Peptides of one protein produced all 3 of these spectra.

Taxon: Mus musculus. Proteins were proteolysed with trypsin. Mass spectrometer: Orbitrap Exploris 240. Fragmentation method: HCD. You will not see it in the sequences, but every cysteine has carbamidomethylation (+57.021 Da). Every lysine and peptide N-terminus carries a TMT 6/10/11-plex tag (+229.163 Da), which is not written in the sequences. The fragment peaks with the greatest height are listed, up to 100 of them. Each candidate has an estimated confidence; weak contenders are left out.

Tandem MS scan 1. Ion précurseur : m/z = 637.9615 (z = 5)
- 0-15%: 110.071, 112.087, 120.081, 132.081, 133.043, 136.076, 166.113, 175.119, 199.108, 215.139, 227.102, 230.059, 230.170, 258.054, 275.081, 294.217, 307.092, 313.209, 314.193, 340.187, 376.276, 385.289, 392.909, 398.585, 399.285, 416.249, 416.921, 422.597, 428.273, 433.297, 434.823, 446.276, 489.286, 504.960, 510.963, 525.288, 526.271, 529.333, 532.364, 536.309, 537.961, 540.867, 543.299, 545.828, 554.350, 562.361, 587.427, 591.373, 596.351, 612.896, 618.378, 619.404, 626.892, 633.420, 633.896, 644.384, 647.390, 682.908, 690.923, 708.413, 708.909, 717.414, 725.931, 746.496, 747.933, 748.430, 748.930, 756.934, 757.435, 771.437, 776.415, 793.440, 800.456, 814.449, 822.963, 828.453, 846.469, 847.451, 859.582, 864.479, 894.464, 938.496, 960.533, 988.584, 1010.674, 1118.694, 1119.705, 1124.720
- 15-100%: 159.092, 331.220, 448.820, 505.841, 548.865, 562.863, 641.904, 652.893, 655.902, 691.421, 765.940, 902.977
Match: KPLVNNWACNPELTLIAHLPDRR, very high
Explained peaks: {"b6 2+": 562.863, "imm(W)": 159.092, "y13 2+": 765.940, "b5 2+": 505.841, "b8 2+": 691.421, "b7 2+": 655.902, "y11 2+": 652.893, "y15 2+": 902.977, "y2": 331.220, "b4 2+": 448.820, "y1": 175.119, "b3 2+": 399.285, "y12 2+": 717.414, "y10 2+": 596.351, "imm(C(cam))": 133.043, "int PE": 227.102, "b1": 587.427, "y14 2+": 822.963, "b10 2+": 828.453, "cleaved tag": 230.170, "imm(H)": 110.071, "int PE-CO": 199.108, "y16 2+": 938.496, "y12-H2O 2+ iso1": 708.909, "b9 2+": 771.437, "y4": 543.299, "b1 2+": 294.217, "b6": 1124.720, "y12-H2O 2+": 708.413, "y7-NH3": 847.451, "y8 2+": 489.286, "y15-NH3 2+": 894.464, "y4-NH3": 526.271, "y9 2+": 545.828, "int CN": 275.081, "y4-H2O": 525.288, "y13 3+": 510.963, "y2-H2O": 313.209, "y13-H2O 2+": 756.934, "y14-NH3 2+": 814.449, "int PEL": 340.187, "b6-NH3 2+": 554.350, "b7-NH3 2+": 647.390, "y6-NH3": 776.415, "b8-NH3 2+": 682.908, "y11-NH3 2+": 644.384, "y6": 793.440, "y7": 864.479, "y2 2+": 166.113, "y2-NH3": 314.193, "y8-NH3": 960.533, "int LT": 215.139, "y7-H2O": 846.469, "b5": 1010.674, "imm(R-NH3)": 112.087}

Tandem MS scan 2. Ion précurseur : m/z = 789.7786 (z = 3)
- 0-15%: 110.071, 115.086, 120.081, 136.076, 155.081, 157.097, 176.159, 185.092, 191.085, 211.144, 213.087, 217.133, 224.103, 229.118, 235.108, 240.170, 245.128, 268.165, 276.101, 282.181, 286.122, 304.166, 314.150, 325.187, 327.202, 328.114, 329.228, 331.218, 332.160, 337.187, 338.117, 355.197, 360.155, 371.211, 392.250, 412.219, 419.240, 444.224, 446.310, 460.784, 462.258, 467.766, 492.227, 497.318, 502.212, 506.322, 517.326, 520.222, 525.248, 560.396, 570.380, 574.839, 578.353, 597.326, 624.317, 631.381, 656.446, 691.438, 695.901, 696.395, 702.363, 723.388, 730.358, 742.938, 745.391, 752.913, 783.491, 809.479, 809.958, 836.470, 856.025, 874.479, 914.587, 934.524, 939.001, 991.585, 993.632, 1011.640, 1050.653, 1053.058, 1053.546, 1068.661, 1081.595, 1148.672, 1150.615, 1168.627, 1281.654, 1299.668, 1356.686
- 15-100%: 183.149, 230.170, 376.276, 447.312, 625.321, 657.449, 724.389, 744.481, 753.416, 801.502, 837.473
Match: TMYVIPFSMGPLGSPLAK, very high
Explained peaks: {"b5": 837.473, "b4": 724.389, "y4": 657.449, "b3": 625.321, "y2": 447.312, "y6": 801.502, "y1": 376.276, "int IP-CO": 183.149, "cleaved tag": 230.170, "y5": 744.481, "int PFS-H2O": 314.150, "y3": 560.396, "int PFS": 332.160, "y8": 1011.640, "a4": 696.395, "imm(F)": 120.081, "b2": 462.258, "int GP": 155.081, "int PF-CO": 217.133, "int IP": 211.144, "y9": 1068.661, "int GPL": 268.165, "y4 2+": 329.228, "int PF": 245.128, "a3": 597.326, "y6-H2O": 783.491, "a5": 809.479, "b10": 1356.686, "b7": 1081.595, "b8": 1168.627, "y7": 914.587, "b8-H2O": 1150.615, "imm(Y)": 136.076, "b1": 331.218, "int PLGS": 355.197, "int PFSMG": 520.222, "y8 2+": 506.322, "y8-H2O 2+": 497.318, "int MGP": 286.122, "int SP": 185.092, "y9-H2O": 1050.653, "b9-H2O": 1281.654, "b9": 1299.668, "y6-H2O 2+": 392.250, "b6": 934.524, "y8-H2O": 993.632, "int FS": 235.108, "int SMG": 276.101, "int PLA": 282.181, "int GPLG": 325.187, "int SP-CO": 157.097}

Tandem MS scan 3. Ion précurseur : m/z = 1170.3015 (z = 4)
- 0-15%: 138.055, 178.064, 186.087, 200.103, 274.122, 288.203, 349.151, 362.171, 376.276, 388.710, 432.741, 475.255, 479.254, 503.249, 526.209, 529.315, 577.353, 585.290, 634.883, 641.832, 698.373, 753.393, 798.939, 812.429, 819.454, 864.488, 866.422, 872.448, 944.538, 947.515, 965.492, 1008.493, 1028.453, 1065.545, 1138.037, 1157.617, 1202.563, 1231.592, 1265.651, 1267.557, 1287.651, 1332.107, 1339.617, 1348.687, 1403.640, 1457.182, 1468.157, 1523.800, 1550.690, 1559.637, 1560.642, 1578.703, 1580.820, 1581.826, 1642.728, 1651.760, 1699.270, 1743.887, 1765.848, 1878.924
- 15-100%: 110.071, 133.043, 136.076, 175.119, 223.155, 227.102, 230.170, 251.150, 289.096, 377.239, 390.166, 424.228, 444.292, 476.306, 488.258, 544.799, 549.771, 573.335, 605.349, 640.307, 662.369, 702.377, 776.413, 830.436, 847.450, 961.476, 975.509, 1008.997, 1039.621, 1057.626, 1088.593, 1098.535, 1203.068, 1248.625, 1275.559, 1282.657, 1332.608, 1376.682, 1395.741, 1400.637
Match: FVEGNAQLCQPEYIHICDGSEEEYGQLLAHMQEEGVIR, very high
Explained peaks: {"b7": 975.509, "imm(H)": 110.071, "y9": 1098.535, "y8": 961.476, "b8": 1088.593, "b6": 847.450, "b5": 776.413, "y7": 830.436, "b10": 1376.682, "y11": 1282.657, "y9 2+": 549.771, "b3": 605.349, "cleaved tag": 230.170, "imm(Y)": 136.076, "y1": 175.119, "y4": 444.292, "b1": 377.239, "int PEY": 390.166, "b9": 1248.625, "int PE": 227.102, "b2": 476.306, "y5": 573.335, "y12": 1395.741, "imm(C(cam))": 133.043, "b15 2+ iso1": 1008.997, "y24 2+": 1400.637, "int PEYIH": 640.307, "b18 2+ iso1": 1203.068, "y23 2+ iso1": 1332.608, "y6": 702.377, "int IH-CO": 223.155, "int IH": 251.150, "b4": 662.369, "y22 2+": 1275.559, "int CQ": 289.096, "b15 2+": 1008.493, "y12 2+": 698.373, "y14 iso1": 1581.826, "y10 2+": 585.290, "y14": 1580.820, "y34 3+": 1339.617, "int YGQ": 349.151, "b9-NH3": 1231.592, "y11 2+": 641.832, "a10": 1348.687, "a7": 947.515, "int HICD": 526.209, "y13-H2O 2+": 753.393, "y20 2+": 1138.037, "b23 2+": 1468.157, "y28 2+": 1651.760, "b22 2+": 1403.640, "y23 2+": 1332.107, "y7-H2O": 812.429, "y15": 1743.887, "a6": 819.454, "b14": 1878.924, "b18 2+": 1202.563, "y15 2+": 872.448, "int NA": 186.087, "y13": 1523.800, "int LC": 274.122, "y25 2+": 1457.182, "int PEYI": 503.249, "a3": 577.353, "b13": 1765.848, "y2": 288.203, "int AQ": 200.103}

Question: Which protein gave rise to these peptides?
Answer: Phosphoenolpyruvate carboxykinase, cytosolic [GTP] (Pck1, Q9Z2V4).

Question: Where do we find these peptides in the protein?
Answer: FVEGNAQLCQPEYIHICDGSEEEYGQLLAHMQEEGVIR (30-67), TMYVIPFSMGPLGSPLAK (138-155), KPLVNNWACNPELTLIAHLPDRR (204-226).

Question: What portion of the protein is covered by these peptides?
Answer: Covered residues: 79/622 (13%).